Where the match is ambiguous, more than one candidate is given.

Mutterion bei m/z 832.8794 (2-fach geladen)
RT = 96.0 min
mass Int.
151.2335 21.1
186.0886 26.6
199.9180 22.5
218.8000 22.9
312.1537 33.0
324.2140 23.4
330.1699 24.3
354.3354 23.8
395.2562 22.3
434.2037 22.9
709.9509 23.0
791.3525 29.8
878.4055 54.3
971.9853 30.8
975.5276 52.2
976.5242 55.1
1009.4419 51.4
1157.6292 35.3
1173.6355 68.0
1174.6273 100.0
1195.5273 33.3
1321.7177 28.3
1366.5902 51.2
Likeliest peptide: GQLGNWMSPDEFQR (0.90)
PTMs: none | Theoretical neutral mass: 1663.7413 Da | Backbone bonds with an ion: 5 of 13 | Observed mass: 1663.744 Da | Stretches of unproven order: G1-Q2, G4-N5, S8-R14
Peaks accounted for:
  186.09 b2
  878.41 y7
  1009.44 y8
  1195.53 y9
  1366.59 y11

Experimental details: In terms of species, the sample is from Mus musculus. The proteins had been digested by trypsin. Acquisition details: instrument Orbitrap Exploris 480, fragmentation HCD.